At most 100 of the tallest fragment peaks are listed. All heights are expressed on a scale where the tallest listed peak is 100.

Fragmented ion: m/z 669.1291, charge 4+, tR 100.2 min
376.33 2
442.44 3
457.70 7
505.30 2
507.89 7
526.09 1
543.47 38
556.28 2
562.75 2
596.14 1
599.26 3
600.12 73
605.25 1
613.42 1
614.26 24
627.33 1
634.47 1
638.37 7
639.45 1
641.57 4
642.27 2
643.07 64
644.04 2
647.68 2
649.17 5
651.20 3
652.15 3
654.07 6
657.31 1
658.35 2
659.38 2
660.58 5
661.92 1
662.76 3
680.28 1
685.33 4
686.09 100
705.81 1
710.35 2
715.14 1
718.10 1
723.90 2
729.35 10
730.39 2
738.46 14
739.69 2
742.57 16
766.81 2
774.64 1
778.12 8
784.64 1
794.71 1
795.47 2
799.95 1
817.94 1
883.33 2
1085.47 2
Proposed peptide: (tmt)-ILMAAPGMAIPPFIM(cam)NTLEK(tmt) - 0.35
Observed mass: 2672.487 Da
Identified fragments: b9++ 543.47 | b10++ 600.12 | b5 729.35 | b5 isotope 730.39 | y10++ 738.46

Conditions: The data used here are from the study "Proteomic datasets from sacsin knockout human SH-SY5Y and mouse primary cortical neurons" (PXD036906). The specimen is from Mus musculus. Protease: trypsin. Note that fragmentation was by CID. MS2 resolution: low (0.5 m/z tolerance).